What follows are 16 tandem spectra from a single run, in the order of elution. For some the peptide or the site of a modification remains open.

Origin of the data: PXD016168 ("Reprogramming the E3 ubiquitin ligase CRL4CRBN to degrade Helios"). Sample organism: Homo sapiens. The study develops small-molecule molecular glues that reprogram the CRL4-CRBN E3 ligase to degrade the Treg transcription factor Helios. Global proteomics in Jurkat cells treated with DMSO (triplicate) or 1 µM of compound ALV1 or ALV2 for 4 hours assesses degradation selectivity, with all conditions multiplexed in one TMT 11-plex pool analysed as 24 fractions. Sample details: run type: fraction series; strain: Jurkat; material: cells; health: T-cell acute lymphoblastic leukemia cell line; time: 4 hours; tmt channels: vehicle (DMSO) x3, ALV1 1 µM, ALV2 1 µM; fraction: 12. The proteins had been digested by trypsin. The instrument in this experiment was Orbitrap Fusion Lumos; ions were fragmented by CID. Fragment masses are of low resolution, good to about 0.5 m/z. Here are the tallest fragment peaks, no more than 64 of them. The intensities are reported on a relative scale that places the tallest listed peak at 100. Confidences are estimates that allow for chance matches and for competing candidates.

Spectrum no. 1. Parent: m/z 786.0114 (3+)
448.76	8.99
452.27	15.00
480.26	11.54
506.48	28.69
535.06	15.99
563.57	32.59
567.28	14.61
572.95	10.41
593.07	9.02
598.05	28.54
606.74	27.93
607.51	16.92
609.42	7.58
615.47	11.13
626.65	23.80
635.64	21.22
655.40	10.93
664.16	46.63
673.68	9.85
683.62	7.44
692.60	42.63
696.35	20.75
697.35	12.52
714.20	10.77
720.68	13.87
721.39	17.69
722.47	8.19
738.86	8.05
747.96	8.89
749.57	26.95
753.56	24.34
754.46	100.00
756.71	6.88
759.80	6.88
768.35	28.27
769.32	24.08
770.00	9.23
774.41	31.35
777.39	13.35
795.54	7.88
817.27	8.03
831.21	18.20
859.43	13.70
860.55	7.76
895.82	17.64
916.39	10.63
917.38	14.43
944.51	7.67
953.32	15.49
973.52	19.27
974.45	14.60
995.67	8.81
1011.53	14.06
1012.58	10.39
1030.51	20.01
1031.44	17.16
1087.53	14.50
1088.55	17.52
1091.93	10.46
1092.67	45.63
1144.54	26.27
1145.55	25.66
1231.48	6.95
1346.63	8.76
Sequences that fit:
* [TMT6plex]-HQGGWTDGGSGGGGGYQ[Deamidated]DGGYR (98%)
Peak labels:
664.16	b12++
692.60	b13++
563.57	b9++
506.48	b7++
749.57	b15++
1144.54	y12
635.64	b11++
696.35	y6
1030.51	y10
973.52	y9
831.21	b16++
895.82	b17++
535.06	b8++
953.32	b18++
452.27	y4
567.28	y5
974.45	y9 isotope
1087.53	y11
1011.53	b7
859.43	y7
777.39	b5-H2O
916.39	y8
1091.93	b21++
572.95	y12++
1012.58	b7 isotope
673.68	y15++
448.76	b6++
995.67	y21++
795.54	b5
860.55	y7 isotope
609.42	b4
683.62	b13-H2O++
1231.48	y13

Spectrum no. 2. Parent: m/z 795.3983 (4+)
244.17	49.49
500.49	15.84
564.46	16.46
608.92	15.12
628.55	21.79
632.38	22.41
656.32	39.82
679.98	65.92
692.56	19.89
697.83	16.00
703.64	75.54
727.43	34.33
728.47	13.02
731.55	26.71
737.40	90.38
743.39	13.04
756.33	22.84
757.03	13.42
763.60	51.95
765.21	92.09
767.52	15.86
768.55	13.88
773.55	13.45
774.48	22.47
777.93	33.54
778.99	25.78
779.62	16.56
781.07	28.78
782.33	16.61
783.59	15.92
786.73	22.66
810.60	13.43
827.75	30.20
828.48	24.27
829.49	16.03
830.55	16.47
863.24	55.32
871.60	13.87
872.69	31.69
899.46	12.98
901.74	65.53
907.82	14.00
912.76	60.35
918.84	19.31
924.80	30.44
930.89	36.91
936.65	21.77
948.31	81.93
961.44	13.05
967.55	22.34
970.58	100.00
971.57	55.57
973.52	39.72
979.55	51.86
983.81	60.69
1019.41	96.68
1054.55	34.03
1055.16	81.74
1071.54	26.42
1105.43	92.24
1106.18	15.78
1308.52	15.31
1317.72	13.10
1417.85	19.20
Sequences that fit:
* [TMT6plex]-QEQQQQQQQQAAAVAAAATPQAQSSQPQ (60%)
* anything else (40%)
Peak labels:
970.58	y9
1019.41	b17++
1105.43	b19++
948.31	b15++
983.81	b16++
912.76	b14++
971.57	y9 isotope
244.17	y2
1054.55	b18++
1071.54	y10
628.55	b8++
692.56	b9++
564.46	b7++
500.49	b6++
871.60	b5
743.39	b4

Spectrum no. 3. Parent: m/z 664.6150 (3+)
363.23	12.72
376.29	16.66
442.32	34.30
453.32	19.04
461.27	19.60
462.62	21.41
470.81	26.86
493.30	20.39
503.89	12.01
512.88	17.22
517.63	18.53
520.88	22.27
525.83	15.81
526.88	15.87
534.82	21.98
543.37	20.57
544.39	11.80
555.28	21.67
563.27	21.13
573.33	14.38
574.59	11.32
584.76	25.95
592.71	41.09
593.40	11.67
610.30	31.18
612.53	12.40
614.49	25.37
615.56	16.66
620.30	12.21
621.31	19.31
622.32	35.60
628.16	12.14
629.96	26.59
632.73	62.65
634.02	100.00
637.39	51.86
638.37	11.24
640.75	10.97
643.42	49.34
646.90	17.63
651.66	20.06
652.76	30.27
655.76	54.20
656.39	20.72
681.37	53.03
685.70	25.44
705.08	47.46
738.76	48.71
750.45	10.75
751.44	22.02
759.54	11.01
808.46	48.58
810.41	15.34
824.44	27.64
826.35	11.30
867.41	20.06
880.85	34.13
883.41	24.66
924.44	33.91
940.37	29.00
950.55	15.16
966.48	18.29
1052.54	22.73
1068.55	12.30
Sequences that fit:
* [TMT6plex]-M[Oxidation]GGMEGPFGGGMENM[Dioxidation]GR (45%)
* [TMT6plex]-M[Oxidation]GGMEGPFGGGM[Dioxidation]ENMGR (20%)
* [TMT6plex]-MGGM[Oxidation]EGPFGGGM[Dioxidation]ENMGR (15%)
* anything else (20%)
These differ only in where the modification sits.
Peak labels, taking the likeliest candidate:
808.46	y16++ or b6
592.71	y11++
622.32	b4
442.32	y8++
880.85	b15++
940.37	y9
470.81	y9++
883.41	y8
1052.54	b8
751.44	b5 or y14++
555.28	b9++
621.31	y12++ or y5-NH3
526.88	b8++
612.53	b11++ or y12-H2O++
620.30	y5-H2O
826.35	y7

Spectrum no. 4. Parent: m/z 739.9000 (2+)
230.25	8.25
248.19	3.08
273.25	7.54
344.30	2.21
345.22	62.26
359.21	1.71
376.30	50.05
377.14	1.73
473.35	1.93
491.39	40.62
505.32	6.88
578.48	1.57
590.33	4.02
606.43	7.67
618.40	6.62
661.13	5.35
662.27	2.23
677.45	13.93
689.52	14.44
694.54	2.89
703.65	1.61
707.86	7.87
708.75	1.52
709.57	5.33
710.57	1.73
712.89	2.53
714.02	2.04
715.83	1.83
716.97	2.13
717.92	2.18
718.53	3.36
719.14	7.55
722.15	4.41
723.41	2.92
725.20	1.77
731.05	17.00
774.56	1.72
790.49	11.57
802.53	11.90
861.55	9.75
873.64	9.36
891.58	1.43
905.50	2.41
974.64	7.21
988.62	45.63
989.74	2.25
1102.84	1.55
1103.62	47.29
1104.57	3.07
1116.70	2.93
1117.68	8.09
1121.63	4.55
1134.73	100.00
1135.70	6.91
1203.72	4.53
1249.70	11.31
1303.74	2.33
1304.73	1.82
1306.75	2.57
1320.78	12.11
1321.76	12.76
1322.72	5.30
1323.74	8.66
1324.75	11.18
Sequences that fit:
* [TMT6plex]-N[Deamidated]C[Carbamidomethyl]LALADDK[TMT6plex] (99%)
Peak labels:
1134.73	y8
345.22	b1
376.30	y1
1103.62	b8
988.62	b7
491.39	y2
731.05	prec-H2O++
689.52	b4
677.45	y4
802.53	b5
790.49	y5
861.55	y6
873.64	b6
1117.68	y8-NH3
606.43	y3
974.64	y7
1135.70	y8 isotope
505.32	b2
618.40	b3
590.33	a3
1104.57	b8 isotope
1116.70	y8-H2O
989.74	b7 isotope
473.35	y2-H2O
377.14	y1 isotope

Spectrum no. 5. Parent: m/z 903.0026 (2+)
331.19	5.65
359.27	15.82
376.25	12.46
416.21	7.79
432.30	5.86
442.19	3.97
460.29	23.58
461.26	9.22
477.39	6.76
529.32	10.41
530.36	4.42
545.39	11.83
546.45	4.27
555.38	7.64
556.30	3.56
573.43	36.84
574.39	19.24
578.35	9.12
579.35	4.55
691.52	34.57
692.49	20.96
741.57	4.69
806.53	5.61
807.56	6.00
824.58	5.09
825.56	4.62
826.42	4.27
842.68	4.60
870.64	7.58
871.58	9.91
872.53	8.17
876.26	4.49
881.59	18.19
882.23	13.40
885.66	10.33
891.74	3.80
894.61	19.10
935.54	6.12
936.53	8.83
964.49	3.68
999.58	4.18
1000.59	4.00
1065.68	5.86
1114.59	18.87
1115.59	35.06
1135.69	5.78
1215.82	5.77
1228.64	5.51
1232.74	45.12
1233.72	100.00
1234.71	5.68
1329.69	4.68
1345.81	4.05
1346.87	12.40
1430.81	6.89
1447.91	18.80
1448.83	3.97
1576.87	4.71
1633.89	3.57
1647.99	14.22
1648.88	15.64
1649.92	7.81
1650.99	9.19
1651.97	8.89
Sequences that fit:
* [TMT6plex]-ETLPAEQ[Deamidated]DLTTK[TMT6plex] (99%)
Peak labels:
1232.74	y9
573.43	b3
691.52	y4
460.29	b2
1114.59	b8
359.27	b1
376.25	y1
545.39	a3
461.26	b2 isotope
578.35	y3
555.38	b3-H2O
870.64	b6
477.39	y2
935.54	y6
432.30	a2
1135.69	y8
1215.82	y9-NH3
331.19	a1
806.53	y5
741.57	b5
579.35	y3 isotope
999.58	b7
1345.81	y10
442.19	b2-H2O
556.30	b3-H2O isotope

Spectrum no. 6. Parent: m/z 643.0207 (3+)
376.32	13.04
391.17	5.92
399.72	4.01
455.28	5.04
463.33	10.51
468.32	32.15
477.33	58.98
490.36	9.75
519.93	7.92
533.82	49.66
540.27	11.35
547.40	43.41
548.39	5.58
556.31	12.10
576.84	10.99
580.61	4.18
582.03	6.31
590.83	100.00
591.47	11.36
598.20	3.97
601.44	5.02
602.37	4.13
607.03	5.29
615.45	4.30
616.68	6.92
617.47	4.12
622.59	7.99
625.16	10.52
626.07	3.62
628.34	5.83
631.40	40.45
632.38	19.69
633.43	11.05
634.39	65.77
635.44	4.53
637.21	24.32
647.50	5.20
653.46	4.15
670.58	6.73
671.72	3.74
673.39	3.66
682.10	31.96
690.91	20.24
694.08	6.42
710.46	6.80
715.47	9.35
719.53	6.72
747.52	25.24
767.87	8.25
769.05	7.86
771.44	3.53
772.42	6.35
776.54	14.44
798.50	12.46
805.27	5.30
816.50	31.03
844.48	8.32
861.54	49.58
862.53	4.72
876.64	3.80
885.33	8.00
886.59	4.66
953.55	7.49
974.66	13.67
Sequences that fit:
* [TMT6plex]-C[Carbamidomethyl]PN[Deamidated]LTHLNLSGNK[TMT6plex] (95%)
Peak labels:
590.83	b8++
634.39	y4
477.33	b6++
533.82	b7++
861.54	y6
547.40	y3
468.32	b6-H2O++
682.10	b10-H2O++
816.50	b5
747.52	y5
637.21	prec-H2O+++
690.91	b10++
776.54	b12++
974.66	y7
376.32	y1
798.50	b5-H2O
556.31	y8++
490.36	y2
715.47	b4
844.48	y6-NH3
953.55	b6
719.53	b11++
548.39	y3 isotope
607.03	y9++
647.50	b9++
862.53	y6 isotope
635.44	y4 isotope

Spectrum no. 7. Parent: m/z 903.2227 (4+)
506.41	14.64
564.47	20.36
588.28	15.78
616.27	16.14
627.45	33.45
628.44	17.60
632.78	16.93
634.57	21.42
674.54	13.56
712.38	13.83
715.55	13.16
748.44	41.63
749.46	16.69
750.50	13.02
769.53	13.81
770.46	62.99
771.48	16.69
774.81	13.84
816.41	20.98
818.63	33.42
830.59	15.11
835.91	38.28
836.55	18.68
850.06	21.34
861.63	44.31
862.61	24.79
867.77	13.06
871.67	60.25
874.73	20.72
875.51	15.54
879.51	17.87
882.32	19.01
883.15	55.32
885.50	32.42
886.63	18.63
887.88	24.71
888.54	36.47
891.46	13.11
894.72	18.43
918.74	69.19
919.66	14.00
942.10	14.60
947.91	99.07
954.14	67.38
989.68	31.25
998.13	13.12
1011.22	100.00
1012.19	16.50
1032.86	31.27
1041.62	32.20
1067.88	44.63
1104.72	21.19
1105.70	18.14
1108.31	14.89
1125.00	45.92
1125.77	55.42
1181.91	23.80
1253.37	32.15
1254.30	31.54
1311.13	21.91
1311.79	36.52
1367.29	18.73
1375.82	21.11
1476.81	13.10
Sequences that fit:
* [TMT6plex]-IYQNIQDGSLDLNAAESGVQHK[TMT6plex]PSAPQ[Deamidated]GGR (85%)
* anything else (15%)
Peak labels:
1011.22	y18++
947.91	b22+++
918.74	y16++
954.14	y17++
770.46	y8
883.15	y15++
1125.00	y20++
1067.88	y19++
861.63	b5
748.44	b4
818.63	y14++
1032.86	b25+++
989.68	b6
862.61	b5 isotope
1181.91	y21++
1311.13	y24++
634.57	b3
1104.72	b7
564.47	y9++
836.55	y23+++
1105.70	b7 isotope
749.46	b4 isotope
771.48	y8 isotope
1108.31	b27+++
506.41	b2
712.38	y19+++
674.54	y18+++
1476.81	b11

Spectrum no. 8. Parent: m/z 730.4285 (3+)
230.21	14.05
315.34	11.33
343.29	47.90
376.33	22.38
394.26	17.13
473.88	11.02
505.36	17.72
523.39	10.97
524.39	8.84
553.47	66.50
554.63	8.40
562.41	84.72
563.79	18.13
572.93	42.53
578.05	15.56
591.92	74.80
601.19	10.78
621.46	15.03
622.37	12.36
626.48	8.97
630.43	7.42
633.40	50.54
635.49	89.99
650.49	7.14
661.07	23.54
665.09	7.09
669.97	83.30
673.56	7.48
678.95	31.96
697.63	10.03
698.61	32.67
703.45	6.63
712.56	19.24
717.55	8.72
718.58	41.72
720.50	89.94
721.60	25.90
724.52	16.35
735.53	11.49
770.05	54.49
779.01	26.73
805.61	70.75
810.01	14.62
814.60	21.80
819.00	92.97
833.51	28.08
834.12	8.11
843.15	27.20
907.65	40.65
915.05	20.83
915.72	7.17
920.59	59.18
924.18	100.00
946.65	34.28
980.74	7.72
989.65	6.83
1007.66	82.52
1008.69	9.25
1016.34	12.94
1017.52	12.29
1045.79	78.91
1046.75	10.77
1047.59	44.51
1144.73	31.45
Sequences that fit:
* [TMT6plex]-LPLPPAQVHSSLSAGEK[TMT6plex] (99%)
Peak labels:
924.18	y16++
819.00	y14++
635.49	b10++
720.50	y5
562.41	y3
669.97	b11-H2O++
1007.66	y8
1045.79	b8
591.92	b9++
805.61	b14-H2O++
553.47	b3
920.59	y7
633.40	y4
343.29	b1
572.93	y9++
907.65	b16++
946.65	b7
678.95	b11++
1144.73	y9
833.51	y6
843.15	b15++
779.01	b13++
721.60	y5 isotope
376.33	y1
814.60	b14++
915.05	y16-H2O++
505.36	y2
724.52	prec-H2O+++
810.01	y14-H2O++
735.53	b12++
315.34	a1
473.88	b7++
523.39	b8++
1046.75	b8 isotope
1008.69	y8 isotope
626.48	b10-H2O++
554.63	b3 isotope
834.12	b15-H2O++
650.49	b4
989.65	y8-H2O
703.45	y5-NH3

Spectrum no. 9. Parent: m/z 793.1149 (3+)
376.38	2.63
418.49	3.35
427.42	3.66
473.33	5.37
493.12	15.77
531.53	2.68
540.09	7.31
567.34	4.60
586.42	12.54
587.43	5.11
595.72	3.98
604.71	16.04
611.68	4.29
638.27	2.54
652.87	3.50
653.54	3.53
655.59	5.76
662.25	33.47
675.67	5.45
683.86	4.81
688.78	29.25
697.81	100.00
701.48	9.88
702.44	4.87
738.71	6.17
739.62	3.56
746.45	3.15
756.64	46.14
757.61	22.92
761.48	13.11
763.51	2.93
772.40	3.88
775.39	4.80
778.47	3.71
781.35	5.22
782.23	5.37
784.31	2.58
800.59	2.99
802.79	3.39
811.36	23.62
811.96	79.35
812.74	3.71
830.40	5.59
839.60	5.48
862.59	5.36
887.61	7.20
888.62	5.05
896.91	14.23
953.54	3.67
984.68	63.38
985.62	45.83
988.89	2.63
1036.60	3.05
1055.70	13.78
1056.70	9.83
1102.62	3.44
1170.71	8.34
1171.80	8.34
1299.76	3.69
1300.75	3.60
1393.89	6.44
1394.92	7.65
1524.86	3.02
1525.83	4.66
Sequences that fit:
* [TMT6plex]-KILATPPQEDAPSVDIANIR (65%)
* K[TMT6plex]ILATPPQEDAPSVDIANIR (30%)
These differ only in where the modification sits.
Peak labels, taking the likeliest candidate:
697.81	b11++
984.68	y9
756.64	b5
985.62	y9 isotope
662.25	b10++
688.78	b11-H2O++
811.36	y15++
757.61	b5 isotope
604.71	b9++
493.12	y9++
896.91	b15++
1055.70	y10
701.48	y6
1056.70	y10 isotope
1170.71	y11
540.09	b8++
887.61	y8
1393.89	b11
655.59	b4
473.33	y4
888.62	y8 isotope
702.44	y6 isotope
1299.76	y12
427.42	b6++
1300.75	y12 isotope
1524.86	y14
800.59	y7
988.89	b17++

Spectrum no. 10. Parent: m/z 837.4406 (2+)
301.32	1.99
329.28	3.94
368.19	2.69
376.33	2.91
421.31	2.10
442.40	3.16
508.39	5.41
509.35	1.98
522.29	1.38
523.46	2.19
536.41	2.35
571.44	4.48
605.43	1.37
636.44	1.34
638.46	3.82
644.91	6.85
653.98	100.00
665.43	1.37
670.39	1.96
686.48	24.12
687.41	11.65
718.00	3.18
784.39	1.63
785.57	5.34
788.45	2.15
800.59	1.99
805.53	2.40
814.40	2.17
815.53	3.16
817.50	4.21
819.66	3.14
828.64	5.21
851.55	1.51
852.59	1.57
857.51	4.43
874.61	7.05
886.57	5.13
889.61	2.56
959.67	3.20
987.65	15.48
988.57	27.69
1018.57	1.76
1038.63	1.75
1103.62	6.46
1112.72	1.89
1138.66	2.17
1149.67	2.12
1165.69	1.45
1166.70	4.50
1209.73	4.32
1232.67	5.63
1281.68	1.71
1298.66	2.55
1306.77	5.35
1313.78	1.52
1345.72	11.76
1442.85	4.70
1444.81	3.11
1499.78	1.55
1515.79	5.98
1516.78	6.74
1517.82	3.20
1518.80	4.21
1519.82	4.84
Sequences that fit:
* [TMT6plex]-VLQ[Deamidated]DMGLPTGAEGR (99%)
Peak labels:
988.57	y10
686.48	b4
987.65	b7
1345.72	y13
687.41	y7
874.61	b6
1103.62	y11
1232.67	y12
828.64	prec-H2O++
1442.85	b12
571.44	b3
817.50	b5
329.28	b1
959.67	a7
442.40	b2
301.32	a1
1313.78	b11

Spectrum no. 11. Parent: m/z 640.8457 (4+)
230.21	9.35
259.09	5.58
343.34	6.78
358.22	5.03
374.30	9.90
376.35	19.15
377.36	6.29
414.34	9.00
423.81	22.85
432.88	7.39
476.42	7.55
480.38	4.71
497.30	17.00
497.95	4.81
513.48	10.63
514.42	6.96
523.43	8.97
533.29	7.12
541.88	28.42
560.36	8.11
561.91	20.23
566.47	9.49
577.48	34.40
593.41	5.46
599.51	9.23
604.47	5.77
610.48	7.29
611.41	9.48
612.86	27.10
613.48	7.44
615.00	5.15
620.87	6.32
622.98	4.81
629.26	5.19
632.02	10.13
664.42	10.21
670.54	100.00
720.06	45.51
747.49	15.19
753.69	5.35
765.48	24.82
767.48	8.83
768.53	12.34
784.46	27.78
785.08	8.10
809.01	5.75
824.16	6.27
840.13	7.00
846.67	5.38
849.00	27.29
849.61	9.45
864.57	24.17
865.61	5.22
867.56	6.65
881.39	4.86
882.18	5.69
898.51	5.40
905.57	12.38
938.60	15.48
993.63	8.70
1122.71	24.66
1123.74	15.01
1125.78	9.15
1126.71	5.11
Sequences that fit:
* [TMT6plex]-VTYATVEEVDAAMNARPHK[TMT6plex] (99%)
Peak labels:
670.54	y10++
720.06	y11++
577.48	y8++
541.88	y7++
784.46	y12++
849.00	y13++
612.86	y9++
765.48	b5
1122.71	b8
864.57	b6
376.35	y1
497.30	b7++
747.49	b5-H2O
1123.74	b8 isotope
513.48	y2
664.42	b4
566.47	y13+++
611.41	b9++
599.51	y14+++
523.43	y12+++
993.63	b7
476.42	y6++
610.48	y3
840.13	y13-H2O++
377.36	y1 isotope
865.61	b6 isotope

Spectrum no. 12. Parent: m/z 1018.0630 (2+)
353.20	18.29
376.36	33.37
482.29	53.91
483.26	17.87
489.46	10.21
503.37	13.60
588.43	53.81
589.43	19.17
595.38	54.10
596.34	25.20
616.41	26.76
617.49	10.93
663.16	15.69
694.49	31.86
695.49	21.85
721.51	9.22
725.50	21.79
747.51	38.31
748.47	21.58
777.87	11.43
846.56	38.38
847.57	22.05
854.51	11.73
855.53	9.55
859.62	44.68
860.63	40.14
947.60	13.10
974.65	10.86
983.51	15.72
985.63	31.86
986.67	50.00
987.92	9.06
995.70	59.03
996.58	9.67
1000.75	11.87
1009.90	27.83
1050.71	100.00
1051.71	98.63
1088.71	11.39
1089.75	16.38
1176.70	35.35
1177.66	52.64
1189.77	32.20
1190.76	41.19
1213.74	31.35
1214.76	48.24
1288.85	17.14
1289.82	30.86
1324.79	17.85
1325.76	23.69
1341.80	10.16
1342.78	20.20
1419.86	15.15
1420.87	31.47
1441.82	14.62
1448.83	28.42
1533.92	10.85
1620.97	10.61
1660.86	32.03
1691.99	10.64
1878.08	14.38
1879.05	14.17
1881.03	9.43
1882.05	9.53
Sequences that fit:
* [TMT6plex]-DASLMVTNDGAT[Formyl]ILK[TMT6plex] (85%)
* anything else (15%)
Peak labels:
595.38	y9++
588.43	a4
859.62	y6
846.56	b6
747.51	b5
1176.70	b9
376.36	y1
1189.77	y9
616.41	b4
847.57	b6 isotope
748.47	b5 isotope
1288.85	y10
1419.86	y11
503.37	b3
947.60	b7
1088.71	y8
617.49	b4 isotope
974.65	y7
489.46	y2

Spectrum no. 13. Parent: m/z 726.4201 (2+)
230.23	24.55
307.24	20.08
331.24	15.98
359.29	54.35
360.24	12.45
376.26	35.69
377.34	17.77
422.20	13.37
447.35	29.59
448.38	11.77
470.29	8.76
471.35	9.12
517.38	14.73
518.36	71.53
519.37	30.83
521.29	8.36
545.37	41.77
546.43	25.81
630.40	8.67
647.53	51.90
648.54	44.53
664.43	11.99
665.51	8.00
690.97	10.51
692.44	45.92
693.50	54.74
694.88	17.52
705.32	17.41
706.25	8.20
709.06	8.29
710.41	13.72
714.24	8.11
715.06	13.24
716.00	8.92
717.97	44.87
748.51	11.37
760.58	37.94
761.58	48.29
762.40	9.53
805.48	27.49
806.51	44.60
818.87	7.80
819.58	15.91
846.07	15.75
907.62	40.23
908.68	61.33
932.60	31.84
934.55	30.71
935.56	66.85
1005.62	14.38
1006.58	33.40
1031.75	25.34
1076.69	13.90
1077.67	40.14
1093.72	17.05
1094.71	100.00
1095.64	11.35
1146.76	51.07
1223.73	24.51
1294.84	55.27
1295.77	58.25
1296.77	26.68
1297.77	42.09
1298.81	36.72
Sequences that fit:
* [TMT6plex]-EWFLQ[Deamidated]AAK[TMT6plex] (99%)
Peak labels:
518.36	y3
359.29	b1
647.53	y4
692.44	b3
545.37	b2
907.62	y6
760.58	y5
376.26	y1
519.37	y3 isotope
934.55	b5
447.35	y2
805.48	b4
1093.72	y7
331.24	a1
517.38	a2
1005.62	b6
1076.69	b7 or y7-NH3
360.24	b1 isotope
664.43	a3
448.38	y2 isotope
630.40	y4-NH3

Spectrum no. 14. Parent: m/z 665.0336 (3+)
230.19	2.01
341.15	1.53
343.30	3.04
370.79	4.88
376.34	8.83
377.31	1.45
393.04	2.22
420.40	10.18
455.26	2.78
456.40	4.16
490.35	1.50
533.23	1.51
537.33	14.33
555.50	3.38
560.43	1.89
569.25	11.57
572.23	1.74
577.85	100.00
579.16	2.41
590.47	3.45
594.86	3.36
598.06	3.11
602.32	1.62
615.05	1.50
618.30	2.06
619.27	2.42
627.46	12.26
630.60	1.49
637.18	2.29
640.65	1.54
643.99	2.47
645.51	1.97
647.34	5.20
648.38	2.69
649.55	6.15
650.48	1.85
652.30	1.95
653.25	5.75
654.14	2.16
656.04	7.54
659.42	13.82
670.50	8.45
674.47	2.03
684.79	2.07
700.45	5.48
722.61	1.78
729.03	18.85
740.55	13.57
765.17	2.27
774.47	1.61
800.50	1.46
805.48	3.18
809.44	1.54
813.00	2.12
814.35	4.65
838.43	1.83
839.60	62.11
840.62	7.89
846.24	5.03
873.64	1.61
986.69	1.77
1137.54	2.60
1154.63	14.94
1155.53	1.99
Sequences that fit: no reliable match

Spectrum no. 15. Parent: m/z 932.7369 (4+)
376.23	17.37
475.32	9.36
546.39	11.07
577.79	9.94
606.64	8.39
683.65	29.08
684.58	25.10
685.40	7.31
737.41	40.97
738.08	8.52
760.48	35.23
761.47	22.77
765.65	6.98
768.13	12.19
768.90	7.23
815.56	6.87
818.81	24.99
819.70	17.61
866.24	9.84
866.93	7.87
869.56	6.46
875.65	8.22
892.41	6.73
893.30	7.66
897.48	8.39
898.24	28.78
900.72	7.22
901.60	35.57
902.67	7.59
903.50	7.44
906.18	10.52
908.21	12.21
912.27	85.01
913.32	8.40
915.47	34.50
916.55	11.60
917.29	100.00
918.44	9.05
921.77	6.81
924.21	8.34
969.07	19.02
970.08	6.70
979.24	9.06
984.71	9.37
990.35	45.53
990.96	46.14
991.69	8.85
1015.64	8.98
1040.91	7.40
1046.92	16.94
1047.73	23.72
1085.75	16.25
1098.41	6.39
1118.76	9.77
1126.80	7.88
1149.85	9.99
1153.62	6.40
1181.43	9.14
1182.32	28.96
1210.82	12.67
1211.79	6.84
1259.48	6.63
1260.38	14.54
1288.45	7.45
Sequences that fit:
* [TMT6plex]-SQAEDVRVEGSFPVTM[Oxidation]LPGDGVGPELMHAVK[TMT6plex] with an M+1 precursor (85%)
* anything else (15%)
Peak labels:
990.35	b16++ or y26+++
760.48	b5
683.65	y4
818.81	y14++
376.23	y1
1046.92	b17++
1210.82	y9
768.13	b12++
546.39	y3
475.32	y2
1181.43	b20++
1015.64	b7
1211.79	y9 isotope
1259.48	b22++
1153.62	y8

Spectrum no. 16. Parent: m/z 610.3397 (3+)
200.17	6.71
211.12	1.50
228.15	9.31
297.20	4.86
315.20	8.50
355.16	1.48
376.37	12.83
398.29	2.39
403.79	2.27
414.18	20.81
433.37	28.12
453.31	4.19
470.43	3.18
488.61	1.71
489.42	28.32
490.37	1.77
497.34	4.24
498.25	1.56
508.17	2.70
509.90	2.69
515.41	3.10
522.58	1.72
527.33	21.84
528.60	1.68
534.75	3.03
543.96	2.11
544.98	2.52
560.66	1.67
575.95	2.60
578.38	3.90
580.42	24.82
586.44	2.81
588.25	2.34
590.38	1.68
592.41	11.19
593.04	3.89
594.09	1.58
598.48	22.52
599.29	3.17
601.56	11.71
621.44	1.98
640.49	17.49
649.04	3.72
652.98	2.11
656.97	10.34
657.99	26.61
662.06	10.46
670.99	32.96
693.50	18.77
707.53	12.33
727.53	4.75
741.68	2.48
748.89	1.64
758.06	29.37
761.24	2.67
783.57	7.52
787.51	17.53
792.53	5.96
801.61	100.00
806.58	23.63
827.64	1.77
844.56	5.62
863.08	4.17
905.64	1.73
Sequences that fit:
* NLSTVMDEIHTVLK[TMT6plex] (99%)
Peak labels:
801.61	y12++
670.99	b12++
758.06	y11++
489.42	y2
657.99	y9++
376.37	y1
707.53	y10++
592.41	y8++
662.06	b12-H2O++
228.15	b2
315.20	b3
200.17	a2
297.20	b3-H2O
727.53	b13++
497.34	b5-H2O
470.43	y6++
515.41	b5
761.24	b7
398.29	b4-H2O
490.37	y2 isotope
498.25	b5-H2O isotope